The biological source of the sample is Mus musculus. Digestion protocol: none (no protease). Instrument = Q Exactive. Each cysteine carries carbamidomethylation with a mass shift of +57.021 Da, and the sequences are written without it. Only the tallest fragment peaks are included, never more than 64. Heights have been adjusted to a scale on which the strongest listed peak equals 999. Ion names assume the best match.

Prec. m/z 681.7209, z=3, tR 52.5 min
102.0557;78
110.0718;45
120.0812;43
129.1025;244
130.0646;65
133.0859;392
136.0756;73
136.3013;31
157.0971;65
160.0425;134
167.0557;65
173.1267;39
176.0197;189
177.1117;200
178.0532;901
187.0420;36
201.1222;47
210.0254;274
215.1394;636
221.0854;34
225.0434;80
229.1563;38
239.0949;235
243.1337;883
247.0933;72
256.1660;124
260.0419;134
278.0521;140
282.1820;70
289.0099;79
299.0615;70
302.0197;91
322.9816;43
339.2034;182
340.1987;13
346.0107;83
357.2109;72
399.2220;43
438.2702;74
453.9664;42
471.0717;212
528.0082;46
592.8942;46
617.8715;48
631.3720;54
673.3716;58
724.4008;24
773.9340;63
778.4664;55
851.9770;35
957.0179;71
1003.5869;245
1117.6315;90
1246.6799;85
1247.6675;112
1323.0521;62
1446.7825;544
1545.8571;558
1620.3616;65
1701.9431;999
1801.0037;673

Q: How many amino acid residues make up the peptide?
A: Peptide length = 18 residues.

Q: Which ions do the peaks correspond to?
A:
631.3720,y5
1003.5869,y8
1117.6315,y9
1246.6799,y10
673.3716,y11^2+
1446.7825,y12
1545.8571,y13
1701.9431,y15
1801.0037,y16
243.1337,b2
399.2220,b4
957.0179,y17-17^2+
215.1394,a2
129.1025,internal VG-28
157.0971,internal VG
173.1267,internal VT-28
201.1222,internal VT
256.1660,internal VGV
340.1987,internal NPK
357.2109,internal GVVT
102.0557,Imm-E
120.0812,Imm-F

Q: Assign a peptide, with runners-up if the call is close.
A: IEVGVVTVENPKFRILTE - high

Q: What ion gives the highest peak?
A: Ion: y15. m/z: 1701.9431. Corresponds to the last 15 residues (GVVTVENPKFRILTE), charge 1+.

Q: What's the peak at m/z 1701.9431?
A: The signal at m/z 1701.9431 is annotated y15: the last 15 residues (GVVTVENPKFRILTE), charge 1+.

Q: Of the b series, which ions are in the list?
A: b2 and b4.